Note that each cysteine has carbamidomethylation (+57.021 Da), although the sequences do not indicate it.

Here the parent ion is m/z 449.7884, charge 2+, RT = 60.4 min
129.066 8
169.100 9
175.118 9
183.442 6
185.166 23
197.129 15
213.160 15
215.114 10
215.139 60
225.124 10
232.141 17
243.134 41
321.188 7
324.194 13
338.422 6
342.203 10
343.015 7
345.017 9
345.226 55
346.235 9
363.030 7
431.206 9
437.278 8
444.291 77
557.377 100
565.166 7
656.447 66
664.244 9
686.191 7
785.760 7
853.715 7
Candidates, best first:
* ELVLVLGR [99%]
Error: -2.8 ppm
Intensity explained: 80%
Bond coverage: 6 of 7
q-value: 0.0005
Source protein: DNA, SC038 (AO090038000337, Q2U2S6)
Residues: 774-781
Peak identities:
m/z 175.118: y(1)
m/z 185.166: int(LV-CO)
m/z 213.160: int(LV)
m/z 215.114: y(2)-NH3
m/z 215.139: a(2)
m/z 225.124: b(2)-H2O
m/z 232.141: y(2)
m/z 243.134: b(2)
m/z 324.194: b(3)-H2O
m/z 342.203: b(3)
m/z 345.226: y(3)
m/z 437.278: b(4)-H2O
m/z 444.291: y(4)
m/z 557.377: y(5)
m/z 656.447: y(6)

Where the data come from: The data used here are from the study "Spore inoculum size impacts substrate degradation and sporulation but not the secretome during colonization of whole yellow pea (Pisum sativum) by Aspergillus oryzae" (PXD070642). Species in the dataset: Lathyrus oleraceus and Aspergillus oryzae RIB40. The study asks how spore inoculum size affects solid-state fermentation of whole yellow pea by Aspergillus oryzae, grown for 7 days. Aqueous extracts of colonized peas from different inoculum sizes were compared by secretome proteomics, alongside enzyme assays, colonization, biomass loss and sporulation. Sample conditions: material: aqueous extract of colonized pea; time: 7 days; medium: whole yellow pea (solid-state fermentation). Enzymatic digestion was performed using trypsin. MS instrument: Orbitrap Exploris 480.